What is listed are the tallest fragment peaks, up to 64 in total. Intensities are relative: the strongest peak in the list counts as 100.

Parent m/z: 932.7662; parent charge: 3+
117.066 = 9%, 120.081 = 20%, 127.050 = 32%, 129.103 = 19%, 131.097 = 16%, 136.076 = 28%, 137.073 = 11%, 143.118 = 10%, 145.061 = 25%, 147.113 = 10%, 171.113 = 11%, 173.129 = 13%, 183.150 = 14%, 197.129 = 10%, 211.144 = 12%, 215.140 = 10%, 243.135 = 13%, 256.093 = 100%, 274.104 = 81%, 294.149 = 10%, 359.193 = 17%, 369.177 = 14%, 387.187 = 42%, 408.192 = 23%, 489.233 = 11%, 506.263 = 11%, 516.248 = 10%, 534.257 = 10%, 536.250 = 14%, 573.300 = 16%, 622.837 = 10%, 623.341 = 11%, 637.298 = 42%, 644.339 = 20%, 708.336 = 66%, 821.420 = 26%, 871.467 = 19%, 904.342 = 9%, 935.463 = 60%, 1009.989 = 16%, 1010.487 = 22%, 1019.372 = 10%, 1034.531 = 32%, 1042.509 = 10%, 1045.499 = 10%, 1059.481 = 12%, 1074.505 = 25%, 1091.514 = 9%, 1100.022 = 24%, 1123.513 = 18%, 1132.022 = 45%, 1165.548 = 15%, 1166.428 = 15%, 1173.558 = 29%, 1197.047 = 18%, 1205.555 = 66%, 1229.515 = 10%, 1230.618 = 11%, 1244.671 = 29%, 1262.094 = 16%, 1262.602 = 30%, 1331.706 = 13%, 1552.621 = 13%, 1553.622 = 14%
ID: GSELFDESNSDHFSPIVNLATQNM(+15.99)K, probability 99%
Modified residues: oxidation on M24
Precursor mass error: +2.1 ppm
Explained intensity: 85%
Bonds covered: 17 of 24
From protein: Protein SOSEKI 3 (SOK3, Q8GYT8)
Residues: 118-142
Protein's organism: Arabidopsis thaliana
Precursor neutral mass: 2795.277 Da
What each peak is:
- a_2, 117.066
- imm. F, 120.081
- b_2-H2O, 127.050
- y_1-H2O, 129.103
- b_2, 145.061
- y_1, 147.113
- PI-CO internal, 183.150
- PI internal, 211.144
- EL-CO internal, 215.140
- EL internal, 243.135
- b_3-H2O, 256.093
- b_3, 274.104
- y_2, 294.149
- a_4, 359.193
- b_4-H2O, 369.177
- b_4, 387.187
- y_3, 408.192
- a_5, 506.263
- b_5-H2O, 516.248
- b_5, 534.257
- y_4, 536.250
- y_5-CH4SO, 573.300
- y_11^2, 622.837
- y_11^2 iso1, 623.341
- y_5, 637.298
- y_6-CH4SO, 644.339
- y_6, 708.336
- y_7, 821.420
- y_8-CH4SO, 871.467
- y_8, 935.463
- y_18^2, 1009.989
- y_18^2 iso1, 1010.487
- y_9, 1034.531
- y_19-CH4SO^2, 1042.509
- y_19^2, 1074.505
- y_20-CH4SO^2, 1100.022
- y_20-NH3^2, 1123.513
- y_20^2, 1132.022
- y_21-CH4SO^2, 1173.558
- y_21-NH3^2, 1197.047
- y_21^2, 1205.555
- y_11, 1244.671
- y_22^2, 1262.094
- y_22^2 iso1, 1262.602
- y_12, 1331.706
- b_14, 1552.621
- b_14 iso1, 1553.622

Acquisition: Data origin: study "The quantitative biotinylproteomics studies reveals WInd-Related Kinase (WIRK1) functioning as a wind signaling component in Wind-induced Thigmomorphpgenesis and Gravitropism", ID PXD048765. Organism of origin: Arabidopsis thaliana. Sample conditions: material: aerial parts; treatment: wind 4 m/s for 5 min; genotype: MKK2-TurboID transgenic. What were the spectra measured on? Orbitrap Fusion Lumos.